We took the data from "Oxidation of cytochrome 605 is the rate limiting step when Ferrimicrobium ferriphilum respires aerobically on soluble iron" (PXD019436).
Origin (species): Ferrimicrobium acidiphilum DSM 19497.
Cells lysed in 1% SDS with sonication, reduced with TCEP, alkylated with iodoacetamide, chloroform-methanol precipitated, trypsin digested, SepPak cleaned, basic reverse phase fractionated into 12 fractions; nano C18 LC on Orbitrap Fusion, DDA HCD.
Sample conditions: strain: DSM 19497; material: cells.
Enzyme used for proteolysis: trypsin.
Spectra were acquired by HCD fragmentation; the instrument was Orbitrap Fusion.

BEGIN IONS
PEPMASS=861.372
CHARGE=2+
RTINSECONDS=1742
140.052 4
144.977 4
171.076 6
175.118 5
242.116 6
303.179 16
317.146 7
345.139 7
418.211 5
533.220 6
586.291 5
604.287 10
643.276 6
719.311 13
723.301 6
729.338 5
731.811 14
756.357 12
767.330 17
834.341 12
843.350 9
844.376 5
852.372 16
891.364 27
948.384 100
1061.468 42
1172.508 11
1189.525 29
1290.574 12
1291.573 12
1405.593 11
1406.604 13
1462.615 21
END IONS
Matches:
1) STAGN(+0.98)TQLGGDDWDQR, probability 98%
Molecular formula: C69H104N22O30
Explained intensity: 93%
Backbone bonds with an ion: 14 of 15
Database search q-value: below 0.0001
Species: Ferrimicrobium acidiphilum
Explained peaks:
y8	948.384
y9	1061.468
y10	1189.525
y7	891.364
y13	1462.615
y14 2+	767.330
prec-H2O 2+	852.372
y2	303.179
y13 2+	731.811
y5	719.311
y12 13C	1406.604
y6	834.341
y11 13C	1291.573
b8-H2O	756.357
y11	1290.574
y10-NH3	1172.508
y12	1405.593
y4	604.287
int(N(+0.98)TQ)	345.139
b4	317.146
b3-H2O	242.116
b6	533.220
y13-NH3 2+	723.301
b2-H2O	171.076
b7-H2O	643.276
y1	175.118
y3	418.211